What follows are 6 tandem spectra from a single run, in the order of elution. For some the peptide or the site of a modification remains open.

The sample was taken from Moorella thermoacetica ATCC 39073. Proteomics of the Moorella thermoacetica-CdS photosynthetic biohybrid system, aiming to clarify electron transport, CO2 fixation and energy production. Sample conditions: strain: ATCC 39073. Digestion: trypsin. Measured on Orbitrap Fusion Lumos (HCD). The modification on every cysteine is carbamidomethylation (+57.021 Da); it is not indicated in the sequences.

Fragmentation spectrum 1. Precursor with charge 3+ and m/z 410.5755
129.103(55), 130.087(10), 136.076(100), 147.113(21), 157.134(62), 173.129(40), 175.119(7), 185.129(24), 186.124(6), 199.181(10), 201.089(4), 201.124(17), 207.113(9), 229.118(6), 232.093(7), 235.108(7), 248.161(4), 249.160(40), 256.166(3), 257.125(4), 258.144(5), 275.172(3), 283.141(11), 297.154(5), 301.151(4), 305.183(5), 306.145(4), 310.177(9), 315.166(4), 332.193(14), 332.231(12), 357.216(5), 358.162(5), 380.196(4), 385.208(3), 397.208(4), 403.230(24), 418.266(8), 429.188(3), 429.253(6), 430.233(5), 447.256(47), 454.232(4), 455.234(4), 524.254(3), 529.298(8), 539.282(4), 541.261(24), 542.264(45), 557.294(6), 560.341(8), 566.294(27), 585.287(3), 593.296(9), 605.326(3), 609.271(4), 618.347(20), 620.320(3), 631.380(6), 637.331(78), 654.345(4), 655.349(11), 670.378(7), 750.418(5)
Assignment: LKDLEAIN[Deamidated]GKK (80%); or other (20%)
Fragment ions: {"y1-H2O": 129.103, "y4": 447.256, "y1": 147.113, "y3": 332.231, "y1-NH3": 130.087, "y5": 560.341, "b6": 670.378, "y6": 631.380, "b3": 357.216, "y4-NH3": 430.233}

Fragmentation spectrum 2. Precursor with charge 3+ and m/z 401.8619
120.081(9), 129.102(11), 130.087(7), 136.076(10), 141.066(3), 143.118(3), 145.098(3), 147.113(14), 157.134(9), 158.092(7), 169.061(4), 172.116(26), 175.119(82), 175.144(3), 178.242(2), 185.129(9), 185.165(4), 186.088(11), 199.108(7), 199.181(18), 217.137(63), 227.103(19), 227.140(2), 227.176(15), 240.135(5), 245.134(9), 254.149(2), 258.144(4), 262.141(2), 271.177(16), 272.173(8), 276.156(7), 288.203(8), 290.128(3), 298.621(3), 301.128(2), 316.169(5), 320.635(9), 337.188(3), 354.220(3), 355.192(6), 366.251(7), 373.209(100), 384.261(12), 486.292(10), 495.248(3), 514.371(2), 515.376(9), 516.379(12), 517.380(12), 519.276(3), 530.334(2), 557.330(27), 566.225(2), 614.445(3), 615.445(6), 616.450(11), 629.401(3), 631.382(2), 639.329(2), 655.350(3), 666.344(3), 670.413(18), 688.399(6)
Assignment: no reliable match

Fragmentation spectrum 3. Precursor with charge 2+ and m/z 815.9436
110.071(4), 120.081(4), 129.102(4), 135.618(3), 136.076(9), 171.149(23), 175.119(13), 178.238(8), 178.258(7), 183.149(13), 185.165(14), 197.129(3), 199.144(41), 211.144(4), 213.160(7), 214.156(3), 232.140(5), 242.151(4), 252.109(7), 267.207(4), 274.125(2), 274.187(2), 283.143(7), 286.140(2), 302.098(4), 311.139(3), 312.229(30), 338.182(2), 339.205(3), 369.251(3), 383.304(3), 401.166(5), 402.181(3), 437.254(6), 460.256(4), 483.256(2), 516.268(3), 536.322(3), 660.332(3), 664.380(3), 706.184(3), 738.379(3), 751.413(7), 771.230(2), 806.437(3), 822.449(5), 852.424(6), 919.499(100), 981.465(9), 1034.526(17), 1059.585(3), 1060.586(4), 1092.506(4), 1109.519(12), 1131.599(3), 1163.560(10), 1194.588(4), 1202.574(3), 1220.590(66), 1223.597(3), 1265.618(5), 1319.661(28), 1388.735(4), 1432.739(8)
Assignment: VVLVGEDPASQVYVR (99%)
Molecular formula: C73H119N19O23; Monoisotopic mass: 1629.8726 Da; Mass error: +0.0 ppm; Share of listed intensity explained: 72%; Bond coverage: 13 of 14; Residues the ladder does not order: none
Fragment ions: {"y8": 919.499, "y11": 1220.590, "b2": 199.144, "b3": 312.229, "y12": 1319.661, "a2": 171.149, "y9": 1034.526, "int VL-CO": 185.165, "y1": 175.119, "y10": 1163.560, "Imm-Y": 136.076, "y13": 1432.739, "y6": 751.413, "int VL": 213.160, "y3": 437.254, "int VGED": 401.166, "y7": 822.449, "int GED": 302.098, "y8²⁺": 460.256, "y12²⁺": 660.332, "y5": 664.380, "y11-H2O": 1202.574, "int VLVG": 369.251, "y4": 536.322, "y2": 274.187, "int PASQV": 483.256, "int VGE": 286.140}

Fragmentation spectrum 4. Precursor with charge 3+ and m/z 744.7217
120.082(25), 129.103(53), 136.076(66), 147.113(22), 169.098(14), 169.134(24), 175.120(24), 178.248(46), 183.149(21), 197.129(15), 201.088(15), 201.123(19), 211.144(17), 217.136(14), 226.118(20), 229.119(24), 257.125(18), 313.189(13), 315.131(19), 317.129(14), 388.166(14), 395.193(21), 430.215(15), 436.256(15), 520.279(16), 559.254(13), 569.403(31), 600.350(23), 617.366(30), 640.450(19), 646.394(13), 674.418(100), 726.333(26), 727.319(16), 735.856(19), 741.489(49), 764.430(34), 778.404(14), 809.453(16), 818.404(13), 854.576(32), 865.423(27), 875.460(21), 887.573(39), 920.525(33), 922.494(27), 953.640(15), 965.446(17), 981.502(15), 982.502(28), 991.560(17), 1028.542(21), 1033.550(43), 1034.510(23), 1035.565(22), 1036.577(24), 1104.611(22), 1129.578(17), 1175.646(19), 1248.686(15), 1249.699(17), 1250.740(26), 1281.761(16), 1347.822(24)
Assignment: EAPINM[Oxidation]VESGPVAGVFGAATLGK with an M+1 precursor (70%); or other (30%)
Fragment ions: {"y1-H2O": 129.103, "y8": 764.430, "y10": 920.525, "y7": 617.366, "Imm-F": 120.082, "y1": 147.113, "y4-NH3²⁺": 201.123, "y11": 991.560, "b2": 201.088}

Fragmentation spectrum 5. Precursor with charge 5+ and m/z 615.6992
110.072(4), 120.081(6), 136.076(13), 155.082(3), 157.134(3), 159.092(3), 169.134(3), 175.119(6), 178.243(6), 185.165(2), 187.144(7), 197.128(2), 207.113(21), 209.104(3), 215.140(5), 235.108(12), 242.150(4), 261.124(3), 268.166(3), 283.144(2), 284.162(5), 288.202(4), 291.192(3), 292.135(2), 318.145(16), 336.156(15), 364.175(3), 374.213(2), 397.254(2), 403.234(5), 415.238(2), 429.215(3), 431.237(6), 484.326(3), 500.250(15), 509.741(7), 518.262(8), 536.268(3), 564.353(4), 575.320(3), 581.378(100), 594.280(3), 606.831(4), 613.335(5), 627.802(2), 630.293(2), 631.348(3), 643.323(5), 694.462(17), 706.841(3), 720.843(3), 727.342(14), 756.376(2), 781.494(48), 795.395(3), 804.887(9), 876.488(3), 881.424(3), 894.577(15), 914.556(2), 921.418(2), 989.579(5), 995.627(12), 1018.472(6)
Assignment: IAGWLAEHPAVAWVSYPGLPGHPYYER, carrying a calcium ion in place of two protons (+37.947 Da) at an undetermined site (40%); or other (60%)
Fragment ions: {"y5": 727.342, "Imm-Y": 136.076, "b15-H2O²⁺": 804.887, "y8²⁺": 509.741, "y1": 175.119, "y8": 1018.472, "y11²⁺": 643.323, "b3": 242.150, "Imm-H": 110.072, "a2": 157.134, "Imm-W": 159.092, "y5²⁺": 364.175, "b13²⁺": 720.843, "y11³⁺": 429.215, "b12²⁺": 627.802, "y4": 630.293, "y7": 921.418}

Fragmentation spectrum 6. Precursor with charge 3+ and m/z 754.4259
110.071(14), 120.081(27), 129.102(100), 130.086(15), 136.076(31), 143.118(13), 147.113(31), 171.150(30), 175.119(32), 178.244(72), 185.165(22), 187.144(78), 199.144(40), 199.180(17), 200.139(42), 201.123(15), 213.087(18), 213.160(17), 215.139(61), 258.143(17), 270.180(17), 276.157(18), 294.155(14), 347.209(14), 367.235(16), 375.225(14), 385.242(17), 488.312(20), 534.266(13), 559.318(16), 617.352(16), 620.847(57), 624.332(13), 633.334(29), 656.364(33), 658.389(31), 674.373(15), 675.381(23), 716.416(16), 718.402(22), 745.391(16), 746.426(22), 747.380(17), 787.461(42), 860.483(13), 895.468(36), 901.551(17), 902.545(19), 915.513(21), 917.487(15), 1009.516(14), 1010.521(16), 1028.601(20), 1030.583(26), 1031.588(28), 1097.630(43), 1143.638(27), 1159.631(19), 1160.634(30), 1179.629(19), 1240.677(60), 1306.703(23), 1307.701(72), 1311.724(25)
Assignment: VLNPGPEEIITPGATIVVLGDR with an M+1 precursor (60%); or other (40%)
Fragment ions: {"y11": 1097.630, "y1": 175.119, "y6": 658.389, "a2": 185.165, "b2": 213.160, "y5": 559.318}